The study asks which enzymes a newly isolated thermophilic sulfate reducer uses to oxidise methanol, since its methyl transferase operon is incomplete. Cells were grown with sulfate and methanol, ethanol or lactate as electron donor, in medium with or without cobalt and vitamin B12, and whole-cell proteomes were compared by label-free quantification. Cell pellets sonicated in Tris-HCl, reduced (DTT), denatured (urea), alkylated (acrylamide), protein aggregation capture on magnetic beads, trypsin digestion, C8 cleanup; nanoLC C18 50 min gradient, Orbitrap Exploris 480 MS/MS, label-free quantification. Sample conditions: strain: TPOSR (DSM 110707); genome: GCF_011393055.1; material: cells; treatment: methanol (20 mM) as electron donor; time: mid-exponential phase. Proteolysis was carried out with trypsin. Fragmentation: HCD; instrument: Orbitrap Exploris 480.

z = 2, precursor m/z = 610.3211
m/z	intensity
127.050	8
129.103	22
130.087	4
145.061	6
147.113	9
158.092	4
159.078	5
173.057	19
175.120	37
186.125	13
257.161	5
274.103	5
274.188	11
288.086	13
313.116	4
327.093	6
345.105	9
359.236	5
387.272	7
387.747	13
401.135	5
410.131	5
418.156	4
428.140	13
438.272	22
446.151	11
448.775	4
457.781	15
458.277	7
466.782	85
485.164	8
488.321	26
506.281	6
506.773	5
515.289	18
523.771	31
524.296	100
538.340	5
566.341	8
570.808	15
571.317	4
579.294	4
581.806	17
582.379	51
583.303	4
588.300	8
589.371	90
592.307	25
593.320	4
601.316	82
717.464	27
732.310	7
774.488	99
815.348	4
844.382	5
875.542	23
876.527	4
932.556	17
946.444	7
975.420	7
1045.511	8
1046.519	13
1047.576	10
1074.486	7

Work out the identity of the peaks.
y10++ at 524.296 | y7 at 774.488 | y5 at 589.371 | y9++ at 466.782 | precursor-H2O++ at 601.316 | y1 at 175.120 | y6 at 717.464 | y4 at 488.321 | y8 at 875.542 | y8++ at 438.272 | b2 at 173.057 | y10-H2O++ at 515.289 | y11++ at 581.806 | y9 at 932.556 | y9-H2O++ at 457.781 | b3 at 288.086 | b5-H2O at 428.140 | y7++ at 387.747 | internal GK at 186.125 | b5 at 446.151 | y2 at 274.188 | y10 at 1047.576 | b4 at 345.105 | b6-H2O at 485.164 | b11 at 1045.511 | b10 at 946.444 | b8 at 732.310 | y3 at 387.272 | b4-H2O at 327.093 | a2 at 145.061 | y6++ at 359.236 | y2-NH3 at 257.161 | internal DGT at 274.103 | internal GT at 159.078 | y1-NH3 at 158.092 | b9-H2O at 815.348 | a5 at 418.156

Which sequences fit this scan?
1) GDDGTGKTTLVR	firm, 99%

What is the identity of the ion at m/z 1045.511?
The signal at m/z 1045.511 is annotated b11: the first 11 residues (GDDGTGKTTLV), charge 1+.

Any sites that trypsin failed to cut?
The count is 1, after K7.

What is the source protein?
Uncharacterized protein (GFC01_09995, A0A6N7ISZ7, Desulfofundulus thermobenzoicus), residues 131 to 142; the same sequence is also encoded elsewhere (other genes: 1).